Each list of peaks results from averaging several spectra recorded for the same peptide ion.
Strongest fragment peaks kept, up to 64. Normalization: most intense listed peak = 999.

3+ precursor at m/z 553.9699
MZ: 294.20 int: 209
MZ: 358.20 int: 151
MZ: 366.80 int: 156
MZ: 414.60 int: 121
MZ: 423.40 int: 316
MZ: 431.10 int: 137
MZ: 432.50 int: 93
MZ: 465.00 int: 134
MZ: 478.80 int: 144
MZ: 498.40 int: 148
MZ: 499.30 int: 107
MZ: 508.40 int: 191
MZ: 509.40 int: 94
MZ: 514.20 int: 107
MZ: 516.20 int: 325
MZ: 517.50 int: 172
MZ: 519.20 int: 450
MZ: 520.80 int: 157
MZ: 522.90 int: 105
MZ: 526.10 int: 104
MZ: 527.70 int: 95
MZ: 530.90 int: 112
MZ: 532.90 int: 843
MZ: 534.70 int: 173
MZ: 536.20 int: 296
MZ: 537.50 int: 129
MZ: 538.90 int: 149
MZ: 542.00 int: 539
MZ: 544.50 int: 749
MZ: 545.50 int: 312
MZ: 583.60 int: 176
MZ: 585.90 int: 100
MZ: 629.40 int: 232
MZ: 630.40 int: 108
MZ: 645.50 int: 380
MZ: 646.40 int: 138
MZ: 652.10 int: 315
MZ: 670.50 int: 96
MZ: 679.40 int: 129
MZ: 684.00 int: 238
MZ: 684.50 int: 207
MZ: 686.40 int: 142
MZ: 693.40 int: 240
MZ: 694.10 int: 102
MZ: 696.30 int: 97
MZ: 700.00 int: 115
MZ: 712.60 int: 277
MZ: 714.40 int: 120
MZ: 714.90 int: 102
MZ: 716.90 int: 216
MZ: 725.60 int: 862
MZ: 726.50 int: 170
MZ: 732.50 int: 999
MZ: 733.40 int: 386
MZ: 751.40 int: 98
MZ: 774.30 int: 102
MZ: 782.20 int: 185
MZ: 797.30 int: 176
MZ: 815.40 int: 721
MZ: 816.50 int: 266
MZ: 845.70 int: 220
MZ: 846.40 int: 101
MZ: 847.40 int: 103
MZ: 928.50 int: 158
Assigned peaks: 423.40 is y8^2+ | 465.00 is b9^2+ | 516.20 is y10^2+ | 519.20 is y5 | 629.40 is b6 | 630.40 is b6 isotope | 732.50 is y7 | 733.40 is y7 isotope | 815.40 is b8 | 816.50 is b8 isotope | 845.70 is y8 | 928.50 is b9
Best hit: EVPGVFEGIVNLTTGK (highly likely, 90%)
Elemental formula: C75H122N18O24 | Calculated mass: 1658.8879 Da | Intensity explained: 29% | Protein match: Copper amine oxidase-like protein cao2 (cao2, O42890) | Protein's organism: Schizosaccharomyces pombe | Order not fixed by the main ion series: E1-F6, E7-G8, V10-N11, L12-K16

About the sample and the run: The sample was sourced from Schizosaccharomyces pombe. The data were collected using CID fragmentation. Fragment masses are of low resolution, good to about 0.5 m/z.